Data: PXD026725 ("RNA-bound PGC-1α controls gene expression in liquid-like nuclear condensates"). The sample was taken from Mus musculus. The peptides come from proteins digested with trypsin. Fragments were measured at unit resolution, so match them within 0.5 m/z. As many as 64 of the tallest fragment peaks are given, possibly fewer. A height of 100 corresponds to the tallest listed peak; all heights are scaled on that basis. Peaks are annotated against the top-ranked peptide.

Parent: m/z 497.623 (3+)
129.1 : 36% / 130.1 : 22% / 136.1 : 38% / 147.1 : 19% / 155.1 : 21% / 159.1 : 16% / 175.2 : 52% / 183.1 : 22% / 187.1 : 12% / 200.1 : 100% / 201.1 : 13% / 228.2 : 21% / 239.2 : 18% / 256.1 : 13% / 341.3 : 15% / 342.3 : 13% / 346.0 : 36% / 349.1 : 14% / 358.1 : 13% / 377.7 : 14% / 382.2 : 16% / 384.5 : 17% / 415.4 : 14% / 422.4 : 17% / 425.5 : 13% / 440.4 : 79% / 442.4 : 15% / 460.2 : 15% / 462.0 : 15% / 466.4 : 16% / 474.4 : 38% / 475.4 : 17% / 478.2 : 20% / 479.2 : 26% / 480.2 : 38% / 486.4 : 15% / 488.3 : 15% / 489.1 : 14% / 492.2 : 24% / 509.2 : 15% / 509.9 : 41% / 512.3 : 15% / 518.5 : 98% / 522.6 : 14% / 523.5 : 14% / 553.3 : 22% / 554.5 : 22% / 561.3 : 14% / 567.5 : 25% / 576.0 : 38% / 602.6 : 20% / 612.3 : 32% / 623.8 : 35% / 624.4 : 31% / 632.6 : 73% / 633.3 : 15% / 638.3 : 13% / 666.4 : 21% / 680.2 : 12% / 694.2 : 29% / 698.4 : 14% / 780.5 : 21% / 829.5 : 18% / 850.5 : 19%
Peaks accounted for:
175.2 y1
624.4 y6
780.5 y7
440.4 y8²⁺
554.5 y10²⁺
136.1 b2²⁺
612.3 b5
129.1 a1
Best match: RNILDVRPPASPR (probable)
Modified residues: none; Formula: C64H111N23O18; Bonds covered: 6 of 12; Observed mass: 1489.847 Da; Residues the ladder does not order: R1-N2, L4-D5, P8-P12